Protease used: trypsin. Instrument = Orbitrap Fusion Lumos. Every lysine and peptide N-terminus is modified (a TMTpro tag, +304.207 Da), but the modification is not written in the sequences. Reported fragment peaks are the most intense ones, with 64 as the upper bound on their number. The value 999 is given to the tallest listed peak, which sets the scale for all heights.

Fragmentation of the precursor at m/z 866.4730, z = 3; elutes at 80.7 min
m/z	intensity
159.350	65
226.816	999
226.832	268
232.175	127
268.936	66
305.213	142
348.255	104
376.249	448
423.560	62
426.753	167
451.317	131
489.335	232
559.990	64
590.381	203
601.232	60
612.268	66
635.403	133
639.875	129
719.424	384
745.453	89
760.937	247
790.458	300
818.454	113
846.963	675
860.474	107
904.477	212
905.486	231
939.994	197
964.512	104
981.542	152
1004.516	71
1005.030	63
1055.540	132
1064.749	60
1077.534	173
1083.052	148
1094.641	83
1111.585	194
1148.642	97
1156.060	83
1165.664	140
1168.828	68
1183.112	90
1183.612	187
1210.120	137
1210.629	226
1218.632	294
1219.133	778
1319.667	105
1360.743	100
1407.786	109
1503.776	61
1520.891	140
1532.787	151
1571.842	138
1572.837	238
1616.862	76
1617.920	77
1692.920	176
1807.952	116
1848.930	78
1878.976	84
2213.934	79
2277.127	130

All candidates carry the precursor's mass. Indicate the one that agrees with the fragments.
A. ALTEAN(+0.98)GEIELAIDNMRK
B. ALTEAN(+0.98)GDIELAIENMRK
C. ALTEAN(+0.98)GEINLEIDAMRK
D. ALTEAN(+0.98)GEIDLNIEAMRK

The peptide is ALTEAN(+0.98)GDIELAIENMRK (B). The number of matched b and y ions is 17 for A, 26 for B, 16 for C and 19 for D.

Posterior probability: 0.99
Fragment ions:
| m/z | ion |
|---|---|
| 305.213 | intact tag |
| 348.255 | a1 |
| 376.249 | b1 |
| 426.753 | y4(2+) |
| 451.317 | y1 |
| 489.335 | b2 |
| 590.381 | b3 |
| 639.875 | y8(2+) |
| 719.424 | b4 |
| 760.937 | y10(2+) |
| 790.458 | b5 |
| 818.454 | y11(2+) |
| 846.963 | y12(2+) |
| 860.474 | precursor-18(3+) |
| 904.477 | y13(2+) |
| 905.486 | b6 |
| 939.994 | y14(2+) |
| 964.512 | y5-17 |
| 981.542 | y5 |
| 1004.516 | y15(2+) |
| 1077.534 | b8 |
| 1111.585 | y17(2+) |
| 1148.642 | y7-17 |
| 1165.664 | y7 |
| 1319.667 | b10 |
| 1407.786 | y9 |
| 1503.776 | b12 |
| 1616.862 | b13 |
| 1692.920 | y12 |
| 1807.952 | y13 |
| 1878.976 | y14 |